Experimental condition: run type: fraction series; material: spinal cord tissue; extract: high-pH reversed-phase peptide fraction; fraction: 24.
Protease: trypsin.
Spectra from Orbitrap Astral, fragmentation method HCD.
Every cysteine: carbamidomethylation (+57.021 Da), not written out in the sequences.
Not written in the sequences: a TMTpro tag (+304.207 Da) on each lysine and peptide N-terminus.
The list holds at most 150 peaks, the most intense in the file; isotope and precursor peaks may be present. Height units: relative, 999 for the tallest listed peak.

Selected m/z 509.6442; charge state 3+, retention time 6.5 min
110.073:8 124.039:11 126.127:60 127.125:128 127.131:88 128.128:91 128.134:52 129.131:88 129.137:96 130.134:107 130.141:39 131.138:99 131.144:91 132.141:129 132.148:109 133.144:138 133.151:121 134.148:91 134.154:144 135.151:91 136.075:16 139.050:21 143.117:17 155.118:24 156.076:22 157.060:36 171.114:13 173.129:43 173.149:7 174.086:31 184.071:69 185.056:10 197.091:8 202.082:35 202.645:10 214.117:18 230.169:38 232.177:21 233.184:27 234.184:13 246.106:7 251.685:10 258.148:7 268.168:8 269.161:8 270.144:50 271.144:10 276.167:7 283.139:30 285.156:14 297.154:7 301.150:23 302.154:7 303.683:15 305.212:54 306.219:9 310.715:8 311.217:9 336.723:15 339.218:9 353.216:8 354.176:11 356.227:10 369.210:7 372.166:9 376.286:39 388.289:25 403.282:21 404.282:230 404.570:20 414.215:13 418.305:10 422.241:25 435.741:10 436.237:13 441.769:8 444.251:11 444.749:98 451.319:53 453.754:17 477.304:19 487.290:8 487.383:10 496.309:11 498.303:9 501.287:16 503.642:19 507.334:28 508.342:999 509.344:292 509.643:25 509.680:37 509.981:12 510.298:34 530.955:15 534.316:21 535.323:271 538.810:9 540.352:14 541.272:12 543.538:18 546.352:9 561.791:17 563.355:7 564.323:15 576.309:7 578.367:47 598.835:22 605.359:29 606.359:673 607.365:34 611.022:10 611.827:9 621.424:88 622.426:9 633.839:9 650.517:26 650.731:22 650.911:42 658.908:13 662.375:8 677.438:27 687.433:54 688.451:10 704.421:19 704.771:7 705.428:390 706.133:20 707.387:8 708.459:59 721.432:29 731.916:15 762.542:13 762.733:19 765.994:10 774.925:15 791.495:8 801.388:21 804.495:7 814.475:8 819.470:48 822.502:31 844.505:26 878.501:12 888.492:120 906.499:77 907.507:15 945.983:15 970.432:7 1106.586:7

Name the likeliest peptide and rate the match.
VMAVNSIGK [99%]

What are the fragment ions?
y1 (451.319) | y3 (621.424) | y3²⁺ (311.217) | y4 (708.459) | y5 (822.502) | b1 (404.282) | b2 (535.323) | b3 (606.359) | b4 (705.428) | b5 (819.470) | b6 (906.499) | y5-H2O (804.495) | b6-H2O (888.492) | a1 (376.286) | a3 (578.367) | a4 (677.438) | a6 (878.501) | parent-H2O³⁺ (503.642) | parent³⁺ (509.643) | AV-CO internal (143.117) | AV internal (171.114) | NS-CO internal (174.086) | NS-H2O internal (184.071) | NS internal (202.082) | VN internal (214.117) | VNS-H2O internal (283.139) | AVN internal (285.156) | VNS internal (301.150) | MAV internal (302.154) | whole tag (305.212) | reporter ion (126.127) | reporter ion (127.125) | reporter ion (127.131) | reporter ion (128.128) | reporter ion (128.134) | reporter ion (129.131) | reporter ion (129.137) | reporter ion (130.134) | reporter ion (130.141) | reporter ion (131.138) | reporter ion (131.144) | reporter ion (132.141) | reporter ion (132.148) | reporter ion (133.144) | reporter ion (133.151) | reporter ion (134.148) | reporter ion (134.154) | reporter ion (135.151) | whole tag isotope (306.219) | parent³⁺ isotope (509.981) | b3 isotope (607.365) | y3 isotope (622.426) | b6 isotope (907.507)

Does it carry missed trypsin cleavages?
Zero.

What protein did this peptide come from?
Neuronal cell adhesion molecule (NRCAM, Q92823), residues 721 to 729.

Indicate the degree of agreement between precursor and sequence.
Calc. m/z 509.6455, error -2.6 ppm.

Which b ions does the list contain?
b1, b2, b3, b4, b5 and b6.